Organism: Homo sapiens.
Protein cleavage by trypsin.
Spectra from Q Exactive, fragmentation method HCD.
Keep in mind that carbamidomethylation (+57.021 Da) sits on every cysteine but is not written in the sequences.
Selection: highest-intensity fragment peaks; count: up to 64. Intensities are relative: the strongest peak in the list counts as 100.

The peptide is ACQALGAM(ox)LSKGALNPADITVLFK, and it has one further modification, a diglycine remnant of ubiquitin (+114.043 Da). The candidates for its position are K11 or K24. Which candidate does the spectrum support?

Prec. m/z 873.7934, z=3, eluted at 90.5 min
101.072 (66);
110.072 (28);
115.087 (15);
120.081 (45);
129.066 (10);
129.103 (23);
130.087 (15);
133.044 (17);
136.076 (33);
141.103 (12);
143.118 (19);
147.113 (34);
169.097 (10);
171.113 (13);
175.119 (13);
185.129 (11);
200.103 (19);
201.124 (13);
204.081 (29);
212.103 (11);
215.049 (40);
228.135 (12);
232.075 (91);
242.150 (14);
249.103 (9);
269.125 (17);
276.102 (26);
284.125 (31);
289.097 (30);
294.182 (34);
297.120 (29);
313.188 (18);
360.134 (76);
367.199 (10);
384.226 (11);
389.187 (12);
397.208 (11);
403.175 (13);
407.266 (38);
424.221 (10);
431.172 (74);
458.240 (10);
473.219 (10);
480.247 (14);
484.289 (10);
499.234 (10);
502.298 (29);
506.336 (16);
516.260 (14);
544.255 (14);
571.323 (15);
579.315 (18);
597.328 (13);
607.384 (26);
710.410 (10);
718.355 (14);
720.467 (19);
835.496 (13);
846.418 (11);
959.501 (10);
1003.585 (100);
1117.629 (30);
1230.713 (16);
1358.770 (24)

Ion(s) y(1) at 147.113, y(3) at 407.266 and y(9) at 1003.585: match for K11, no match for K24. The modified residue is K11: ACQALGAM(ox)LSK(gg)GALNPADITVLFK.

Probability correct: 0.99
Peaks accounted for: 147.113 y(1); 294.182 y(2); 407.266 y(3); 506.336 y(4); 607.384 y(5); 720.467 y(6); 835.496 y(7); 1003.585 y(9); 502.298 y(9) 2+; 1117.629 y(10); 1230.713 y(11); 1358.770 y(13); 232.075 b(2); 360.134 b(3); 431.172 b(4); 544.255 b(5); 129.103 y(1)-H2O; 130.087 y(1)-NH3; 204.081 a(2); 403.175 a(4); 516.260 a(5); 129.066 int GA; 141.103 int PA-CO; 143.118 int LG-CO; 169.097 int PA; 171.113 int LG; 185.129 int AL; 200.103 int QA; 201.124 int LS; 212.103 int NP; 228.135 int LN; 242.150 int ALG; 276.102 int GAM(ox); 284.125 int PAD; 289.097 int CQ; 313.188 int QAL; 389.187 int LGAM(ox); 397.208 int PADI; 458.240 int SK(gg)GA; 473.219 int CQAL; 484.289 int K(gg)GAL; 597.328 int PADITV; 101.072 imm. Q; 120.081 imm. F; 133.044 imm. C(cam)